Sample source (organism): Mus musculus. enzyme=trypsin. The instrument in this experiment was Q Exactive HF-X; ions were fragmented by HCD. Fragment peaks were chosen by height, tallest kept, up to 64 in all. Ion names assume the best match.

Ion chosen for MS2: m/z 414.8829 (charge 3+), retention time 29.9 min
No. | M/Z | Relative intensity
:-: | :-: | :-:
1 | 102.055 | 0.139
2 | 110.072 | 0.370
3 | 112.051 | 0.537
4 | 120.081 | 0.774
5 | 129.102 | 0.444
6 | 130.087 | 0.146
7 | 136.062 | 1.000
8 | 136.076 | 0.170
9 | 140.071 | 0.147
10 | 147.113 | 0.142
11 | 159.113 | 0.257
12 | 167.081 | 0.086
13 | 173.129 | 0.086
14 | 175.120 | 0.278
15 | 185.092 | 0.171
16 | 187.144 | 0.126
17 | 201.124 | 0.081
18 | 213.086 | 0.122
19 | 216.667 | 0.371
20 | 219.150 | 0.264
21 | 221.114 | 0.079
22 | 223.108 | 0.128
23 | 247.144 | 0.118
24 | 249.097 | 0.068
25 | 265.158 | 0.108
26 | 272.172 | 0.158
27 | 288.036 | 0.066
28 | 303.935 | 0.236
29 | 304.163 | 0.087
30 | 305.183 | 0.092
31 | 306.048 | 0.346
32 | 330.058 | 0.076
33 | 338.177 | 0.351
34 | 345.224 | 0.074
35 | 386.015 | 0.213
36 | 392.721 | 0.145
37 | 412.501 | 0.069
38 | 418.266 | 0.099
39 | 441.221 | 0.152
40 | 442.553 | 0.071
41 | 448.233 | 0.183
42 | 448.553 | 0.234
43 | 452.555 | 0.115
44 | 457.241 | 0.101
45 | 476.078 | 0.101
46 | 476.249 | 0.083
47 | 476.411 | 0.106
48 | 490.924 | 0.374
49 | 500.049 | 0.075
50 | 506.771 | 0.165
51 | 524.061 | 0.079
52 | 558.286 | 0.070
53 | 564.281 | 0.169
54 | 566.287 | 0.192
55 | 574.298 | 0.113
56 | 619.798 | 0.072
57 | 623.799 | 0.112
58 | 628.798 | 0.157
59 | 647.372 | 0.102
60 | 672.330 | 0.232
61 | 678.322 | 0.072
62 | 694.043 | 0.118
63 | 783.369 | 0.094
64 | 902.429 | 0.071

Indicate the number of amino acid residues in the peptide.
Residue count: 11.

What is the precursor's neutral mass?
A neutral mass of 1241.627 Da follows from (m/z − 1.00728) × 3.

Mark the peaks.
[(147.113, "y1 +K"), (305.183, "y3 +SA"), (418.266, "y4 +I"), (647.372, "y6 +TQ"), (392.721, "y7^2 +H"), (457.241, "y8^2 +E"), (506.771, "y9^2 +V"), (129.102, "y1-H2O"), (130.087, "y1-NH3"), (201.124, "y2-NH3"), (448.233, "y8-H2O^2"), (213.086, "b2-H2O"), (102.055, "a1"), (110.072, "imm. H")]

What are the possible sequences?
ETVEHTQISAK
P(correct): 99%
Runners-up: none in contention

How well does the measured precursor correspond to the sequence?
m/z (calc) = 414.8823; error = +1.4 ppm.